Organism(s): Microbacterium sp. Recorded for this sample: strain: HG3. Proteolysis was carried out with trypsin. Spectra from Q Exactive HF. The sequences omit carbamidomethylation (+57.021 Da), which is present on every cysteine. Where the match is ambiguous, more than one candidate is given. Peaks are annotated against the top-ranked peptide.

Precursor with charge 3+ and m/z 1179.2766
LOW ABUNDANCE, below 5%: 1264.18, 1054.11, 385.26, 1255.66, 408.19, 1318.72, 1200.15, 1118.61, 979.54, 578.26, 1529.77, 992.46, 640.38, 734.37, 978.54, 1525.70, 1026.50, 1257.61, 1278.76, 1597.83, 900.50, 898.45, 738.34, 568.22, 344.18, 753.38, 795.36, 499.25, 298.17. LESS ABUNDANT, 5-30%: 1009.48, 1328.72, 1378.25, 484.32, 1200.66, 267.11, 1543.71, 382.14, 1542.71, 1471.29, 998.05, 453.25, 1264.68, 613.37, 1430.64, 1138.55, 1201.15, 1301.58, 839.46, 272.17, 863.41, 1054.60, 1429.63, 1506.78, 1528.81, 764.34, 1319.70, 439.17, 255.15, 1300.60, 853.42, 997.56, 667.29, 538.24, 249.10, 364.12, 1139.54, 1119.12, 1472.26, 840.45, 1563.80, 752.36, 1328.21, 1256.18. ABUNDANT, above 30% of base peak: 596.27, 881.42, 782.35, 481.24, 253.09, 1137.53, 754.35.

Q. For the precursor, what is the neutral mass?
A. Using (m/z − 1.00728) × 3, the mass is 3534.808 Da.

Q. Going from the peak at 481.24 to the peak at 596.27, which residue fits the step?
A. The match is aspartate (D): gap 115.03, residue mass 115.03.

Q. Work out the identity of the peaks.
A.
ion	m/z
b5	596.27
b7	881.42
b6	782.35
b4	481.24
int(HD)	253.09
b9	1137.53
b8	1009.48
y4	484.32
int(EH)	267.11
b12 13C	1543.71
int(EHD)	382.14
b12	1542.71
y18^2 13C	998.05
a4	453.25
y5	613.37
b11 13C	1430.64
y7	839.46
y2	272.17
b7-18	863.41
b11	1429.63
b6-18	764.34
y23-17^2	1319.70
int(HDW)	439.17
y2-17	255.15
b10	1300.60
a7	853.42
y18^2	997.56
int(HDWV)	538.24
int(EH-18)	249.10
int(EHD-18)	364.12
y15-17^2	840.45
y23^2	1328.21
y22^2	1264.18
y19^2	1054.11
y3	385.26
y22-17^2	1255.66
y21^2	1200.15
y20^2	1118.61
y8-17 13C	979.54
b5-18	578.26
b8-17	992.46
y8-17	978.54
b12-17	1525.70
y11	1278.76
int(EHDW)	568.22
b3	344.18
int(PVT)	298.17

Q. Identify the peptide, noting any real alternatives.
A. {"TLEHDWVQQYELPVTFAAEAIVRPEEVLPR": "99%"}

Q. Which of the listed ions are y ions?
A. y2, y3, y4, y5, y7, y11, y18, y19, y20, y21, y22 and y23.

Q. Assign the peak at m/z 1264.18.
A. The ion observed at m/z 1264.18 is y22^2. It represents the last 22 residues (QYELPVTFAAEAIVRPEEVLPR), charge 2+.

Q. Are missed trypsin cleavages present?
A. No, none.